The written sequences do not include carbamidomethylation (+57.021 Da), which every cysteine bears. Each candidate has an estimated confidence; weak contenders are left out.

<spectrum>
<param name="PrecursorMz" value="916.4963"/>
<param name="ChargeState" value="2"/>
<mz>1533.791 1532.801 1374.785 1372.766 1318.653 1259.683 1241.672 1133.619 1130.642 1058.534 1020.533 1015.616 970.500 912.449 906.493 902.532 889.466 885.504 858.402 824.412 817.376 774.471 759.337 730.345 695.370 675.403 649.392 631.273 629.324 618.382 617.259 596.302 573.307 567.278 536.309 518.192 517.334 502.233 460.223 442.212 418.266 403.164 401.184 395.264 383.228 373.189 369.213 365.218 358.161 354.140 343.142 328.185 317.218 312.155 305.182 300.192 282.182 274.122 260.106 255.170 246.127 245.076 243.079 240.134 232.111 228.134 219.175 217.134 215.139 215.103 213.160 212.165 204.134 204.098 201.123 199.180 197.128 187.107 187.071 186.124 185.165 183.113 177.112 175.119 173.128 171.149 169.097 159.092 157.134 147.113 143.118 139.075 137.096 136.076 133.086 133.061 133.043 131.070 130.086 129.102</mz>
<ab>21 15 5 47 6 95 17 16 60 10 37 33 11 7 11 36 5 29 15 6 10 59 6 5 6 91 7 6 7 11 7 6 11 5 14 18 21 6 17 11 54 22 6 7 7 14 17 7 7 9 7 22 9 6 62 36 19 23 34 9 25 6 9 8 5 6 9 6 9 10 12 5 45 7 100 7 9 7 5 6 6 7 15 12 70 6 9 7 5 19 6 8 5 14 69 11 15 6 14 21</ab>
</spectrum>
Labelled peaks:
147.113 → y1 +K
204.134 → y2 +G
305.182 → y3 +T
418.266 → y4 +L
517.334 → y5 +V
618.382 → y6 +T
675.403 → y7 +G
774.471 → y8 +V
902.532 → y9 +Q
1015.616 → y10 +L
1130.642 → y11 +D
1259.683 → y12 +E
1372.766 → y13 +L
1532.801 → y14 +C
201.123 → b2 +SI
300.192 → b3 +V
460.223 → b4 +C
573.307 → b5 +L
817.376 → b7 +ED
129.102 → y1-H2O
130.086 → y1-NH3
186.124 → y2-H2O
187.107 → y2-NH3
885.504 → y9-NH3
1241.672 → y12-H2O
183.113 → b2-H2O
282.182 → b3-H2O
442.212 → b4-H2O
912.449 → b8-H2O
173.128 → a2
185.165 → int(IV-CO)
197.128 → int(LT-H2O)
213.160 → int(IV)
215.139 → int(LT)
228.134 → int(QV)
232.111 → int(VC-CO)
245.076 → int(ED)
246.127 → int(CL-CO)
260.106 → int(VC)
274.122 → int(CL)
358.161 → int(LED)
373.189 → int(IVC)
403.164 → int(CLE)
502.233 → int(VCLE)
518.192 → int(CLED)
133.043 → imm(C(cam))
1533.791 → y14 iso1
Best match: SIVCLEDLQVGTVLTGK (99%)
Modified residues: only the fixed ones
Elemental formula: C79H138N20O27S
Share of listed intensity explained: 70%
Cleavages seen: 15 of 16
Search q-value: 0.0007
From protein: S1 RNA-binding domain-containing protein 1 (Srbd1, Q497V5)
Position in protein: 896-912
Organism: Mus musculus
Measured neutral mass: 1830.978 Da

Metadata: The study covers Homo sapiens and Mus musculus. Conditions of this sample: strain: C2 myotubes; material: myotube lysate pull-down eluate (gel band). Protease: trypsin. These spectra were measured on Q Exactive. Fragments with a clear isotope pattern were recalculated as singly charged ions.